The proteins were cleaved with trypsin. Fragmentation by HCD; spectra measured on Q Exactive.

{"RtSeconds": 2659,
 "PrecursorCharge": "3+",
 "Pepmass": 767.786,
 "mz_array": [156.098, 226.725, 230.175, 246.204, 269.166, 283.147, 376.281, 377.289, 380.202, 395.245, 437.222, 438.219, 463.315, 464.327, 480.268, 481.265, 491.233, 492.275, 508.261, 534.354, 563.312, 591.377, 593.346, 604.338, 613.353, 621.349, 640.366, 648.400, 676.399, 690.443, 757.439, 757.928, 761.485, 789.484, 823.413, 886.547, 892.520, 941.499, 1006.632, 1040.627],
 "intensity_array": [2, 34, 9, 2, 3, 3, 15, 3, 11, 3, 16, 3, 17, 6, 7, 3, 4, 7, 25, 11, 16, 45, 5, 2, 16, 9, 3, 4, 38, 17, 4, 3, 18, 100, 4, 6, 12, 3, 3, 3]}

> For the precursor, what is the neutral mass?
2300.336 Da, obtained as 3 × (m/z − 1.00728).

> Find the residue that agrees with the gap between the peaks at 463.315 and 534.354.
Observed 71.039, residue mass 71.037, matched to alanine (A).

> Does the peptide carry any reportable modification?
Reportable modification: yes; a TMT 6/10/11-plex tag on the N-terminus and a TMT 6/10/11-plex tag on K19.

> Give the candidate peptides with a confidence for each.
[TMT6plex]-FDAILPPGQGAIMAVGASK[TMT6plex]
Match confidence: 0.99

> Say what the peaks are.
230.175 → tag ion
283.147 → int PGQ
376.281 → y1
377.289 → y1 iso1
380.202 → int PPGQ
437.222 → int PPGQG
438.219 → int PPGQG iso1
463.315 → y2
492.275 → b2
508.261 → int PPGQGA
534.354 → y3
563.312 → b3
591.377 → y4
648.400 → a4
676.399 → b4
690.443 → y5
761.485 → y6
789.484 → b5
886.547 → b6
892.520 → y7

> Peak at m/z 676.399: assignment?
m/z 676.399 is b4: the first 4 residues (FDAI), charge 1+.